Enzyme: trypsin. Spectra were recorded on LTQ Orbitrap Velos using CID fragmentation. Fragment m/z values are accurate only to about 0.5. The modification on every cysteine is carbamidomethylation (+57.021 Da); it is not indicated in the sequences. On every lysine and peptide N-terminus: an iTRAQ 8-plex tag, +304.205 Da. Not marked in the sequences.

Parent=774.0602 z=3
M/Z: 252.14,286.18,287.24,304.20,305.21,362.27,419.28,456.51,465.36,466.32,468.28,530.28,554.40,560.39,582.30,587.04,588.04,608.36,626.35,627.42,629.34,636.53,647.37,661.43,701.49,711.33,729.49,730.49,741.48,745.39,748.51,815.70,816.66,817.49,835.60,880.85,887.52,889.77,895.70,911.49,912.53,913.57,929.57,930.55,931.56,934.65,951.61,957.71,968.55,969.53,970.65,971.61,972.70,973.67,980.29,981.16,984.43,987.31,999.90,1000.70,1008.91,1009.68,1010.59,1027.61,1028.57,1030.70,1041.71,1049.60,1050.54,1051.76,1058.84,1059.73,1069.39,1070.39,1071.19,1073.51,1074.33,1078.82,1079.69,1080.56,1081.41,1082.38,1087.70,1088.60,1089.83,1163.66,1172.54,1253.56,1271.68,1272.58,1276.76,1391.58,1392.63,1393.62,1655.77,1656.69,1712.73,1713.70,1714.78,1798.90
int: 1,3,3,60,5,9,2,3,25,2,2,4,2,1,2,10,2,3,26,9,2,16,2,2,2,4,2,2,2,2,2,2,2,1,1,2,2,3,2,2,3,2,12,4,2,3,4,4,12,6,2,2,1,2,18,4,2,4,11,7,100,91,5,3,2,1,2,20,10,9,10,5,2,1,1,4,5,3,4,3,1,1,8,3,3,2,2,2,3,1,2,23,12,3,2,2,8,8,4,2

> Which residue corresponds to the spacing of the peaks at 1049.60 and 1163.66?
Spacing 114.06 -> asparagine (N), residue mass 114.04.

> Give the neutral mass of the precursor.
Using (m/z − 1.00728) × 3, the mass is 2319.159 Da.

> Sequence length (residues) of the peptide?
It has 19 residues.

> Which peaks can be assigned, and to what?
y2-H2O	286.18
y2	304.20
b1	362.27
y8^2	465.36
y11^2	636.53
y16^2	880.85
y8-NH3	912.53
y8-NH3 iso1	913.57
y8	929.57
y8 iso1	930.55
b7	934.65
b16^2	951.61
y18^2	980.29
b17-H2O^2	999.90
b17^2	1008.91
b8	1049.60
b8 iso1	1050.54
b18^2	1073.51
b9	1163.66
y11	1271.68
y11 iso1	1272.58
b11	1391.58
b11 iso1	1392.63

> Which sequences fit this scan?
  GPTSTSVDNIDGTPVRDER, probability 99%

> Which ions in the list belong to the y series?
y2, y8, y11, y16 and y18.

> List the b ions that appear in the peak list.
b1, b7, b8, b9, b11, b16, b17 and b18.

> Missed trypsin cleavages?
It contains 1, located after R16.

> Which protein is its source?
Regulation of nuclear pre-mRNA domain containing 2 (Rprd2, A0A0G2JTD1, Rattus norvegicus), residues 712 to 730; it is shared, with other genes numbering 1.